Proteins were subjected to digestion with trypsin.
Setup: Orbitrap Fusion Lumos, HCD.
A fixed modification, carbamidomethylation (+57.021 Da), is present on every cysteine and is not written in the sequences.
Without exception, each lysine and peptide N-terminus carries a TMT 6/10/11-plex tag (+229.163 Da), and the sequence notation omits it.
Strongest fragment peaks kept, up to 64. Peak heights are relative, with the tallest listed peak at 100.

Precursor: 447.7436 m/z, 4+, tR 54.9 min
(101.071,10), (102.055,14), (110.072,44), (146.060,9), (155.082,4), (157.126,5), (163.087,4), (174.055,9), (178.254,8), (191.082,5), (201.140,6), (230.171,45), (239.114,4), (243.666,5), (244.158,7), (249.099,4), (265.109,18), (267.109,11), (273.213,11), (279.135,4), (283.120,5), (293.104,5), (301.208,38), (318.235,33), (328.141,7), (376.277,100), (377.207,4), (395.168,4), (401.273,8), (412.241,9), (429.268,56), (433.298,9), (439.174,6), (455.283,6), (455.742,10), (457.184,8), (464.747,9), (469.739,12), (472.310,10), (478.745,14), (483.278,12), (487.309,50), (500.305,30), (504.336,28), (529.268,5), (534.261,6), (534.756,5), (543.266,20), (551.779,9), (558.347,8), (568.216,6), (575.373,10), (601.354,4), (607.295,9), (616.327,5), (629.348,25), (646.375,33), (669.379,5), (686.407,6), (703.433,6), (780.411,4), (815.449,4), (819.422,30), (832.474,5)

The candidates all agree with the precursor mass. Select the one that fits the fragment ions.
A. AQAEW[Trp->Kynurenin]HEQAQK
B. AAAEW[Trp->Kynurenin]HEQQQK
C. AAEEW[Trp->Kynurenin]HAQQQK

A fits best.

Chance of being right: 90%
Fragment ions:
y1	376.277
b2	429.268
y2-NH3	487.309
intact tag	230.171
immonium H	110.072
b1	301.208
b5	819.422
b3	500.305
y2	504.336
b4	629.348
b7^2+	543.266
b6^2+	478.745
immonium E	102.055
b6-H2O^2+	469.739
b3-NH3	483.278
a1	273.213
internal-HE	267.109
a3	472.310
y3	575.373
immonium Q	101.071
b2-NH3	412.241
b8^2+	607.295
y3-NH3	558.347
a2	401.273
internal-EW[Trp->Kynurenin]H	457.184
internal-W[Trp->Kynurenin]H	328.141
y2-NH3^2+	244.158
b7-H2O^2+	534.261
y4-NH3	686.407
internal-EW[Trp->Kynurenin]H-H2O	439.174
y4	703.433
y5	832.474
b7-NH3^2+	534.756
internal-HE-H2O	249.099
y5-NH3	815.449
a4	601.354
internal-HE-CO	239.114
internal-HEQ	395.168